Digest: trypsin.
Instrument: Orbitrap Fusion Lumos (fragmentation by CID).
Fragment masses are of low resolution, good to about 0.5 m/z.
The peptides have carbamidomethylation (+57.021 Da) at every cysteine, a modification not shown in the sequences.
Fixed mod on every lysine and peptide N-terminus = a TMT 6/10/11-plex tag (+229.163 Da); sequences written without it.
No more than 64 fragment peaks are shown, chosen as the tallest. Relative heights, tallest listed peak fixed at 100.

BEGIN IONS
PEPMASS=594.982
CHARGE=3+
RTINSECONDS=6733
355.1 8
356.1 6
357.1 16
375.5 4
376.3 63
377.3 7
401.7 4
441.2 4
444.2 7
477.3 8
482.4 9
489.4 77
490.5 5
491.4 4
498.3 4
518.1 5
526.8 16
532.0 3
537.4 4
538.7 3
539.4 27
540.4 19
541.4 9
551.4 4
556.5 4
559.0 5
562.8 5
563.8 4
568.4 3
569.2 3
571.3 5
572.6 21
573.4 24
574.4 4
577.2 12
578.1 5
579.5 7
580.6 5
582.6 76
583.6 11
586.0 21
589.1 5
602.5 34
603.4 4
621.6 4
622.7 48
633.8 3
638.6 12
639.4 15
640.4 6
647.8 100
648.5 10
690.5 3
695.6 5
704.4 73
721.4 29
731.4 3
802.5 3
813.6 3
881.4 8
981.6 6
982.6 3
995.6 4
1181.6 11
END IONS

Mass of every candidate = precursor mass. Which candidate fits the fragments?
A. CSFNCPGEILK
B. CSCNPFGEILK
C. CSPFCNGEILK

Select C (CSPFCNGEILK). Matches (b and y ions) = 8 for A, 8 for B and 11 for C.

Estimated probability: 99%
Annotation:
376.3  y1
377.3  y1 M+1
441.2  b5^2
477.3  b2
489.4  y2
490.5  y2 M+1
498.3  b6^2
526.8  b7^2
532.0  y7^2
582.6  b8-H2O^2
602.5  y3
603.4  y3 M+1
647.8  b9^2
704.4  b10^2
721.4  b4
881.4  b5
995.6  b6
1181.6  b8